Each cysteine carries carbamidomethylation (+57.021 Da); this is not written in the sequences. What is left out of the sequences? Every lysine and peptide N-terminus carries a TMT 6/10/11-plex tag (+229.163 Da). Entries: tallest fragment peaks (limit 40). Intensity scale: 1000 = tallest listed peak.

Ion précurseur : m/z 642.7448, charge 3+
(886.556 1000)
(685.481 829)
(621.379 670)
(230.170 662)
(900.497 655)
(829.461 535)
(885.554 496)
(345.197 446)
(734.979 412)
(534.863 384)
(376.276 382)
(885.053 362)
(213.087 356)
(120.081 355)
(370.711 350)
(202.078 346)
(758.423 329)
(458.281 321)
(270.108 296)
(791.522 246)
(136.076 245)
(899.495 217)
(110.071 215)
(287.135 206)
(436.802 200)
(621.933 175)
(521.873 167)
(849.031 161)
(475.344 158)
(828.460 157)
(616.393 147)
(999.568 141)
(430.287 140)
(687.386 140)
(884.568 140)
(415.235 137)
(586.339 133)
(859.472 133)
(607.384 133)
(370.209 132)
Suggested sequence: DLPESLKPIVK
Certainty: firm, 99%
Molecular formula: C81[13C]12H159N16[15N]3O23 | Precursor mass error: -2.3 ppm | Intensity explained: 36% | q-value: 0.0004 | Protein: ATP synthase subunit alpha (atpA, A0A5R9PUY3) | Cleavage: one end was not made by the enzyme | Residues whose order the peaks leave open: P3-E4, S5-L6, P8-I9
What each peak is:
m/z 376.276: y1
m/z 475.344: y2
m/z 685.481: y4
m/z 521.873: y5++
m/z 621.933: y7++
m/z 734.979: y9++
m/z 791.522: y10++
m/z 345.197: b1
m/z 458.281: b2
m/z 621.379: b7++
m/z 430.287: a2
m/z 230.170: whole tag

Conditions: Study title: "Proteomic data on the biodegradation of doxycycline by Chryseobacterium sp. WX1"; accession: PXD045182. Origin (species): Chryseobacterium sp. P567. Conditions of this sample: strain: WX1; material: cells; time: 24 h; medium: doxycycline degradation medium. The protease here was trypsin. Fragmentation by HCD; spectra measured on Orbitrap Exploris 480.